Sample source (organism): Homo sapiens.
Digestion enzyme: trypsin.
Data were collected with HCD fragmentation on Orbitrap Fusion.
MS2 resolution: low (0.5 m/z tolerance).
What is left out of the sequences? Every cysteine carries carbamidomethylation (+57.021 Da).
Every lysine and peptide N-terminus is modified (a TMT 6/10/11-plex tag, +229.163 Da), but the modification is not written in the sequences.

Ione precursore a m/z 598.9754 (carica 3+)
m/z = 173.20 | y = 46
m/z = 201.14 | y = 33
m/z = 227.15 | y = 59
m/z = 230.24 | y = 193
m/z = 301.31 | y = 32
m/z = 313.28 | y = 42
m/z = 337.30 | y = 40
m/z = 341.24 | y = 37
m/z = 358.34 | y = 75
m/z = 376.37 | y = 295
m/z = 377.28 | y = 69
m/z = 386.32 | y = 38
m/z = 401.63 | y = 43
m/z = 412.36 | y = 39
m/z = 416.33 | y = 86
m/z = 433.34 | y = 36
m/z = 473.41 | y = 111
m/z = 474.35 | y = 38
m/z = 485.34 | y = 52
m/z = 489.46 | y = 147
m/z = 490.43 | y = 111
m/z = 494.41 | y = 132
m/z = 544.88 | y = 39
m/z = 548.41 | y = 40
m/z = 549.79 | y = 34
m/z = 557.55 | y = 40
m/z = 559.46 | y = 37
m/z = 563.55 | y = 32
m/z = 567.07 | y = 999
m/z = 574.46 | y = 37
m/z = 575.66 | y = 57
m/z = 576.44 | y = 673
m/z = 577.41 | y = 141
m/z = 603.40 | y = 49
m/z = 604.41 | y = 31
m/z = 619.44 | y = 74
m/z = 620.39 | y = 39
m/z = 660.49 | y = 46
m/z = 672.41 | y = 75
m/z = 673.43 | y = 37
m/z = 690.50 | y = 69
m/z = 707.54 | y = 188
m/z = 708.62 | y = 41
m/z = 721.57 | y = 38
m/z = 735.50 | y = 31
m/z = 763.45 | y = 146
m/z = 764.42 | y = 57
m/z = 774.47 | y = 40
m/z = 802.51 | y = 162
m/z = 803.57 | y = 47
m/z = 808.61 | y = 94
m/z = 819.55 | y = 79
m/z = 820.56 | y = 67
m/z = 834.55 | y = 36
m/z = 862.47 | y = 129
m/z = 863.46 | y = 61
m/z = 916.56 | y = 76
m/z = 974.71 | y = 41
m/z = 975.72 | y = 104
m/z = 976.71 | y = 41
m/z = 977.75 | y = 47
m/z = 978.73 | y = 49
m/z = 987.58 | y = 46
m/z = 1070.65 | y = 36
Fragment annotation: [(376.37, "y1 +K"), (489.46, "y2 +L"), (707.54, "y4 +MS"), (808.61, "y5 +T"), (301.31, "b1 +A"), (416.33, "b2 +D"), (802.51, "b5 +CPE"), (916.56, "b6 +N"), (987.58, "b7 +A"), (494.41, "b7^2+"), (544.88, "b8^2+ +T"), (358.34, "y1-H2O"), (559.46, "y3-NH3"), (975.72, "y7-H2O"), (548.41, "a3"), (774.47, "a5"), (576.44, "y3 or b3"), (377.28, "y1 isotope"), (708.62, "y4 isotope"), (803.57, "b5 isotope"), (976.71, "y7-H2O isotope")]
Possible sequences:
  ADCPENATMSLK (0.99)
Mods: only the fixed ones
Precursor mass error: -0.8 ppm
Matched intensity: 41%
Cleavages seen: 8 of 11
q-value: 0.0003
Protein match: Interferon-stimulated 20 kDa exonuclease-like 2 (ISG20L2, Q9H9L3)
Position in protein: 293-304
Observed mass: 1793.904 Da
Residues the ladder does not order: C3-E5, M9-S10